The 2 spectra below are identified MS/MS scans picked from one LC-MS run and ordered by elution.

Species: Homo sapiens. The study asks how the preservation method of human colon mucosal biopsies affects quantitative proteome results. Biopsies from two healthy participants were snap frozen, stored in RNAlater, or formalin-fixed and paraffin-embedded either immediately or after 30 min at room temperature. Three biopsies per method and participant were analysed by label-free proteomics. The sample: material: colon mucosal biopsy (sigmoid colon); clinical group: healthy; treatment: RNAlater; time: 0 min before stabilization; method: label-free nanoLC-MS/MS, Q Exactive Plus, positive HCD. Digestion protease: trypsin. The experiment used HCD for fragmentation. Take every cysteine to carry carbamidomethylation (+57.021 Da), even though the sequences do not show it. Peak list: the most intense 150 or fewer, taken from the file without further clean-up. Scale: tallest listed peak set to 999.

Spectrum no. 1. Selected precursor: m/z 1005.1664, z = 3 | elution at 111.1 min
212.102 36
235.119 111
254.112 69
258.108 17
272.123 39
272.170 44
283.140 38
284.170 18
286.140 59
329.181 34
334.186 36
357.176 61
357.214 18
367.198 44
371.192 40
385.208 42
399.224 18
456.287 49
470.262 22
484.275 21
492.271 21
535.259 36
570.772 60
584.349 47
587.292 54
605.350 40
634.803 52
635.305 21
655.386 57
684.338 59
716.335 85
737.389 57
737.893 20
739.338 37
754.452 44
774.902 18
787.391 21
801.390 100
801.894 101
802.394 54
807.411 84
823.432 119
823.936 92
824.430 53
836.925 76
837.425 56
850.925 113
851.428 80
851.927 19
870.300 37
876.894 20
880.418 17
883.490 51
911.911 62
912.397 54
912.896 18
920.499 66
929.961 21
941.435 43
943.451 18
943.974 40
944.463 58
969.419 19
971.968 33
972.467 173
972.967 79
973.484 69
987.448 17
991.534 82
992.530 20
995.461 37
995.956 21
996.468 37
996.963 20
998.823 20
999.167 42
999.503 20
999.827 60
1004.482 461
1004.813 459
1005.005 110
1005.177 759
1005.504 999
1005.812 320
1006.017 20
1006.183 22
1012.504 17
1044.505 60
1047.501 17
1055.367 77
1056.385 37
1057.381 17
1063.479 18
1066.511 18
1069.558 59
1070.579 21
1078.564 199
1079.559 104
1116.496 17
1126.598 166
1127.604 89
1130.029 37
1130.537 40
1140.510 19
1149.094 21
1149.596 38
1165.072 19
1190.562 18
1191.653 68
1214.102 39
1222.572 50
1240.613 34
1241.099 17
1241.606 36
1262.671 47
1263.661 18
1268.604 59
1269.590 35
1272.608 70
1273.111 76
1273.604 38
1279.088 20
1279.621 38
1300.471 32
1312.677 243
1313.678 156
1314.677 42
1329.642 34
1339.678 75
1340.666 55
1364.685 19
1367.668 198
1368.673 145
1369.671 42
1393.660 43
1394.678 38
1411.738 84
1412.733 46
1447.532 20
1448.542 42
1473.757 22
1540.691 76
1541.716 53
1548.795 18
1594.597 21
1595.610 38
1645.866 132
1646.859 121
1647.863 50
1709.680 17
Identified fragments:
235.119  int. PH
334.186  int. VPH
357.176  int. EVAG
456.287  y4
535.259  b9(2+)
570.772  b10(2+)
584.349  y6
587.292  b5
634.803  b11(2+)
635.305  b11(2+) 13C
655.386  y7
684.338  b12(2+)
716.335  b6
754.452  y8
774.902  y14(2+)
801.390  b14(2+)
801.894  b14(2+) 13C
802.394  b14(2+) 13C2
823.432  y15(2+)
823.936  y15(2+) 13C
824.430  y15(2+) 13C2
850.925  b15(2+)
851.428  b15(2+) 13C
851.927  b15(2+) 13C2
883.490  y9
941.435  b8
943.974  b16(2+)
972.467  b17(2+)
972.967  b17(2+) 13C
998.823  precursor-H2O(3+)
999.167  precursor-NH3(3+)
999.503  precursor-NH3(3+) 13C
1069.558  y10
1126.598  y11
1127.604  y11 13C
1130.029  b19(2+)
1130.537  b19(2+) 13C
1149.094  y21(2+)
1149.596  y21(2+) 13C
1268.604  b11
1312.677  y12
1313.678  y12 13C
1314.677  y12 13C2
1367.668  b12
1368.673  b12 13C
1369.671  b12 13C2
1411.738  y13
1412.733  y13 13C
1548.795  y14
1645.866  y15
1646.859  y15 13C
1647.863  y15 13C2
Possible peptides: {"FRAPDEPQQAQVPHVWGWEVAGAPALR via the M+1 peak": "highly likely"}

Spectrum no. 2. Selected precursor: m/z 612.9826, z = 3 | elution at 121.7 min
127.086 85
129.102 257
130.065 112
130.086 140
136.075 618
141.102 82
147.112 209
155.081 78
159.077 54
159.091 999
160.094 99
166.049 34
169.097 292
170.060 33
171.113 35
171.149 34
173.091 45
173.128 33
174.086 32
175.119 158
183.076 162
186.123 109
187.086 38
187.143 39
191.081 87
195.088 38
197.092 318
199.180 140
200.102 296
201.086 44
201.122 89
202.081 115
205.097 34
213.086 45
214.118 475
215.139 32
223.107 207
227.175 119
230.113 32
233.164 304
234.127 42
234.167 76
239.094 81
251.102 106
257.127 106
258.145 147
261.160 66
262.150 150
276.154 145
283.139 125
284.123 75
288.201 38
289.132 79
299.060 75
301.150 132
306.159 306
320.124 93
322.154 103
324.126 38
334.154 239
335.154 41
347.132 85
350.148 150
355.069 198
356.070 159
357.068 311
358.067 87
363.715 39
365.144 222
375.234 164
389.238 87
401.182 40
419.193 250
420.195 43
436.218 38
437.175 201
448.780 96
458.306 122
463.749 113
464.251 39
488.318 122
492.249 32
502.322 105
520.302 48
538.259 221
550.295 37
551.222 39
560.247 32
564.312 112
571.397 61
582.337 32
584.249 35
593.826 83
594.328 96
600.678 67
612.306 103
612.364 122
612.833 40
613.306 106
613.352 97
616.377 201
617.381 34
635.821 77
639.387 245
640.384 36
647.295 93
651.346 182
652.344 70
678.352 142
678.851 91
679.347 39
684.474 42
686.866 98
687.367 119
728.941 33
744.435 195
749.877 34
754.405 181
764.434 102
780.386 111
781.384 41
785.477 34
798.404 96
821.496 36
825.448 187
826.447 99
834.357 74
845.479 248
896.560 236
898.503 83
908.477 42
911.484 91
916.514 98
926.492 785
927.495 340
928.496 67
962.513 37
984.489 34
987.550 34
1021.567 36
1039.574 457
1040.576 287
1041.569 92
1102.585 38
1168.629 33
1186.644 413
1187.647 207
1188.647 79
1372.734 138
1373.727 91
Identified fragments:
129.102  y1-H2O
130.086  y1-NH3
136.075  imm. Y
147.112  y1
155.081  int. TA-H2O
159.091  imm. W
160.094  imm. W 13C
173.091  int. TA
174.086  int. NS-CO
186.123  a2
187.143  int. IT-CO
197.092  b2-NH3
199.180  int. LI-CO
202.081  int. NS
214.118  b2
215.139  int. IT
223.107  int. SY-CO
227.175  int. LI
233.164  int. FI-CO
234.167  int. FI-CO 13C
251.102  int. SY
258.145  y2-H2O
261.160  int. FI
276.154  y2
283.139  b3-H2O
284.123  b3-NH3
301.150  b3
306.159  int. WF-CO
322.154  int. YW-CO
334.154  int. WF
335.154  int. WF 13C
347.132  int. NSY-H2O
350.148  int. YW
365.144  int. NSY
389.238  y3
463.749  y8(2+)
464.251  y8(2+) 13C
502.322  y4
551.222  int. NSYW
584.249  int. SYWF
593.826  y10(2+)
594.328  y10(2+) 13C
639.387  y5
678.352  y11-NH3(2+)
678.851  y11-NH3(2+) 13C
679.347  y11-NH3(2+) 13C2
686.866  y11(2+)
687.367  y11(2+) 13C
754.405  y6
825.448  y7
826.447  y7 13C
908.477  y8-H2O
926.492  y8
927.495  y8 13C
928.496  y8 13C2
1021.567  y9-H2O
1039.574  y9
1040.576  y9 13C
1168.629  y10-H2O
1186.644  y10
1187.647  y10 13C
1188.647  y10 13C2
1372.734  y11
1373.727  y11 13C
Possible peptides: {"VNSYWFITADHLIEK via the M+1 peak": "highly likely"}